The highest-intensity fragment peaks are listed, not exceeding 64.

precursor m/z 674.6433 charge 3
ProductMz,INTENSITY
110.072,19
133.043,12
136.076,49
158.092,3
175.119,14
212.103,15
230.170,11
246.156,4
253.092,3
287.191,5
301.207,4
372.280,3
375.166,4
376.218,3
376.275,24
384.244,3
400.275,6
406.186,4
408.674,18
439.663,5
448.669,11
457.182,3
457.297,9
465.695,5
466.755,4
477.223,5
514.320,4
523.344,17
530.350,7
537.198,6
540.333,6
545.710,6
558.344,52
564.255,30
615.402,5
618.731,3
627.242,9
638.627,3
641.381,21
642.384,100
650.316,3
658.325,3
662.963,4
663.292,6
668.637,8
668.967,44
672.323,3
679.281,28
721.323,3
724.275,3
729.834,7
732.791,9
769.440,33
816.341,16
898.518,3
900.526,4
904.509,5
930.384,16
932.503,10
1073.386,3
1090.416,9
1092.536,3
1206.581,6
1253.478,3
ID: [+229.1629]-GIGTPNYC[+57.0215]NHDSAC[+57.0215]AR (confidence 99%)
Chemical formula: C79[13C]4H129N26[15N]O28S2
Error: +1.7 ppm
Explained intensity: 70%
Backbone bonds with an ion: 14 of 15
Measured neutral mass: 2020.908 Da
Residues the ladder does not order: P5-N6
Fragment matches:
* 110.072 = imm H
* 133.043 = imm C(cam)
* 136.076 = imm Y
* 158.092 = y1-NH3+
* 175.119 = y1+
* 212.103 = internal PN
* 230.170 = whole tag
* 246.156 = y2+
* 253.092 = internal HD
* 287.191 = b1+
* 372.280 = a2+
* 375.166 = internal PNY
* 400.275 = b2+
* 406.186 = y3+
* 408.674 = y7++
* 457.182 = y8-NH3++
* 457.297 = b3+
* 465.695 = y8++
* 477.223 = y4+
* 530.350 = a4+
* 537.198 = y9-NH3++
* 540.333 = b4-H2O+
* 545.710 = y9++
* 558.344 = b4+
* 564.255 = y5+
* 618.731 = y10-NH3++
* 627.242 = y10++
* 668.637 = p-H2O+++
* 668.967 = p-NH3+++
* 672.323 = b10++
* 679.281 = y6+
* 721.323 = b11-NH3++
* 724.275 = y12-NH3++
* 729.834 = b11++
* 732.791 = y12++
* 769.440 = b6+
* 816.341 = y7+
* 904.509 = a7+
* 930.384 = y8+
* 932.503 = b7+
* 1073.386 = y9-NH3+
* 1090.416 = y9+
* 1092.536 = b8+
* 1206.581 = b9+
* 1253.478 = y10+

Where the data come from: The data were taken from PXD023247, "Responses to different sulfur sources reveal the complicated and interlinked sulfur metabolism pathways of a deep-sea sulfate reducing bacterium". The sample under study is from Oceanidesulfovibrio marinus. Sample details: run type: fraction series; strain: CS1; material: cells. The digestion used trypsin. Setup: Q Exactive Plus, HCD.